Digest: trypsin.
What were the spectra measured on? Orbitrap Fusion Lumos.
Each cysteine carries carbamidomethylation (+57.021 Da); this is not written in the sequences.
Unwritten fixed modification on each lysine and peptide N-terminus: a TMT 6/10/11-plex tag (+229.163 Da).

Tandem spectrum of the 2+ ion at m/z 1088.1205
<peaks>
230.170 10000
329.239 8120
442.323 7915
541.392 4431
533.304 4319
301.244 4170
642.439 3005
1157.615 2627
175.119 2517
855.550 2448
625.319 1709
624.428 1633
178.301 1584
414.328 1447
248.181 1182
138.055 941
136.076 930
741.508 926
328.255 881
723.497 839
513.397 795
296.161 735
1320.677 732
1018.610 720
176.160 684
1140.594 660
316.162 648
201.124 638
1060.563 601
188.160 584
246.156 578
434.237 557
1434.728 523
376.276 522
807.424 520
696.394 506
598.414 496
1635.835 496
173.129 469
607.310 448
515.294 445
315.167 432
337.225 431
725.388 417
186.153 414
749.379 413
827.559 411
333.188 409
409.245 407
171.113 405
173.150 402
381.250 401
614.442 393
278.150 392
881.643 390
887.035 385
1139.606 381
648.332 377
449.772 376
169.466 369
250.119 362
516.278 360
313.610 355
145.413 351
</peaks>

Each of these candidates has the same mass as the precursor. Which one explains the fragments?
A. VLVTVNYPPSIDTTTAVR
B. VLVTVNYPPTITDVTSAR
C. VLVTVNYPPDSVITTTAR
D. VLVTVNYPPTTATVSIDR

Candidate B.

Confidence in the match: firm
Ion assignments: 136.076 (imm Y), 173.129 (internal-VT-CO), 175.119 (y1), 201.124 (internal-VT), 230.170 (cleaved tag), 246.156 (y2), 278.150 (internal-PPT-H2O), 296.161 (internal-PPT), 301.244 (a1), 315.167 (internal-TVN), 316.162 (y3-NH3), 329.239 (b1), 333.188 (y3), 409.245 (internal-PPTI), 414.328 (a2), 434.237 (y4), 442.323 (b2), 513.397 (a3), 515.294 (y5-H2O), 516.278 (y5-NH3), 533.304 (y5), 541.392 (b3), 614.442 (a4), 624.428 (b4-H2O), 625.319 (internal-PPTITD), 642.439 (b4), 648.332 (y6), 723.497 (b5-H2O), 741.508 (b5), 749.379 (y7), 827.559 (a6), 855.550 (b6), 1018.610 (b7), 1060.563 (y10), 1139.606 (y11-H2O), 1140.594 (y11-NH3), 1157.615 (y11), 1320.677 (y12), 1434.728 (y13)